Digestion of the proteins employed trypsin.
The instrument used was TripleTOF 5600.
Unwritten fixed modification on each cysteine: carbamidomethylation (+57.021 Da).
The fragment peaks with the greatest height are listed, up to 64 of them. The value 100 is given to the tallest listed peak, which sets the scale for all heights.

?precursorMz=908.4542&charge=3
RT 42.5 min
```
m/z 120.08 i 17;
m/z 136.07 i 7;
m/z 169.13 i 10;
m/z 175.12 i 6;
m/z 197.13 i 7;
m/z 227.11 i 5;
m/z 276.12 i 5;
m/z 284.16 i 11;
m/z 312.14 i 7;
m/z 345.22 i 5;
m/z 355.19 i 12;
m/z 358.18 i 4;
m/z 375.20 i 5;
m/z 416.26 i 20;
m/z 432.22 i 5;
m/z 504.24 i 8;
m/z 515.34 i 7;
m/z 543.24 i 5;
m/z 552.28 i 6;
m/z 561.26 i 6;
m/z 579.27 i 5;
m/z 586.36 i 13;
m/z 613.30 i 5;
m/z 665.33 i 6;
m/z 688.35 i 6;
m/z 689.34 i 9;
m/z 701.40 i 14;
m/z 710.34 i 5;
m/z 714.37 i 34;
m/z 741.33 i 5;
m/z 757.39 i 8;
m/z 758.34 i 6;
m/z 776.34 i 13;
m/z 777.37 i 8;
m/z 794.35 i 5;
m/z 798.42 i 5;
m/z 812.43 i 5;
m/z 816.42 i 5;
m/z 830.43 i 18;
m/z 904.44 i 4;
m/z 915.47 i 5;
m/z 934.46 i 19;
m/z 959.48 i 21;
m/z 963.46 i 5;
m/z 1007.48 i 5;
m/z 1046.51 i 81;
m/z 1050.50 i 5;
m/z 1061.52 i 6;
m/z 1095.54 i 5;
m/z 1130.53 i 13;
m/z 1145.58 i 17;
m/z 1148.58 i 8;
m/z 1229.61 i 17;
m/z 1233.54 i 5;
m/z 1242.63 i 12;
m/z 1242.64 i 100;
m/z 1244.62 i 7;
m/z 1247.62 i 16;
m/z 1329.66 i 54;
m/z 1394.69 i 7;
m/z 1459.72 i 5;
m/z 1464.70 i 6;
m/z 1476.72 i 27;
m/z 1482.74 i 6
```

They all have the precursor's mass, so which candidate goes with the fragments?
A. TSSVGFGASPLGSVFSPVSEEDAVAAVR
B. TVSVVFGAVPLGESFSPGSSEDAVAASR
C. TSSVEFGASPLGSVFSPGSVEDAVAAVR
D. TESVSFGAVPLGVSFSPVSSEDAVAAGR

Choice A (TSSVGFGASPLGSVFSPVSEEDAVAAVR). b and y ion matches: 18 for A, 1 for B, 9 for C and 3 for D.

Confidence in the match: high
Matched peaks: 120.08: imm. F; 169.13: internal PV-CO; 175.12: y1; 197.13: internal PV; 276.12: b3; 284.16: internal SPV; 345.22: y3; 355.19: internal SPLG; 416.26: y4; 561.26: b6-H2O; 579.27: b6; 586.36: y6; 613.30: y12-NH3++; 665.33: y13++; 701.40: y7; 812.43: y8-H2O; 830.43: y8; 959.48: y9; 1046.51: y10; 1061.52: b12; 1130.53: b13-H2O; 1145.58: y11; 1229.61: b14-H2O; 1242.63: y12; 1247.62: b14; 1329.66: y13; 1394.69: b15; 1459.72: y14-NH3; 1476.72: y14